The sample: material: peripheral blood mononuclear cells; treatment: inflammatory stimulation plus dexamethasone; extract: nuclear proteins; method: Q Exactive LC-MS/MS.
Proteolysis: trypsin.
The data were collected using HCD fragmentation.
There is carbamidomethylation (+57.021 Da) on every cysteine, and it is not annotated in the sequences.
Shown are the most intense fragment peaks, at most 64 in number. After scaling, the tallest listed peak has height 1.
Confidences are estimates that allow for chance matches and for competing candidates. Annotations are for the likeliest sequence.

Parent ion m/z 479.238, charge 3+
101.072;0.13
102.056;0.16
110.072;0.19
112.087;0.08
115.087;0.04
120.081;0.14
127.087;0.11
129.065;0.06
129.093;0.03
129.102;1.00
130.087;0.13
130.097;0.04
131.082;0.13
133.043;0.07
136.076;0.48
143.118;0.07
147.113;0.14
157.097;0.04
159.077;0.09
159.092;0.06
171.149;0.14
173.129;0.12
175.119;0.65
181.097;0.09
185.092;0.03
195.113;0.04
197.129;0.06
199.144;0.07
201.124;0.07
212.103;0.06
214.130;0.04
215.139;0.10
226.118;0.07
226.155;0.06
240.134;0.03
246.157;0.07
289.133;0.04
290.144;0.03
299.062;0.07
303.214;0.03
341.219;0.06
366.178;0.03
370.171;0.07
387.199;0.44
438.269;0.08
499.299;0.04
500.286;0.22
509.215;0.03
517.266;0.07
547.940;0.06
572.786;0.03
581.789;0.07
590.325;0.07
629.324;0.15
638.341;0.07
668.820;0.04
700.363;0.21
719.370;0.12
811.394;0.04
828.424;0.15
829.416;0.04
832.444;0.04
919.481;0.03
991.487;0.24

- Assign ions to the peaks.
  y1 +R = 175.119; y2 +D = 290.144; y3 +P = 387.199; y4 +I = 500.286; y5 +E = 629.324; y6 +A = 700.363; y7 +Q = 828.424; y8 +Y = 991.487; y11(2+) +GCK = 668.820; b2 +VG = 157.097; y3-NH3 = 370.171; y7-NH3 = 811.394; a2 = 129.102; a3 = 289.133; internal GCKY = 509.215; imm Q = 101.072; imm E = 102.056; imm R-NH3 = 112.087; imm C(cam) = 133.043; imm Y = 136.076

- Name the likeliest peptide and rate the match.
  VGCKYQAEIPDR
Certainty: 99%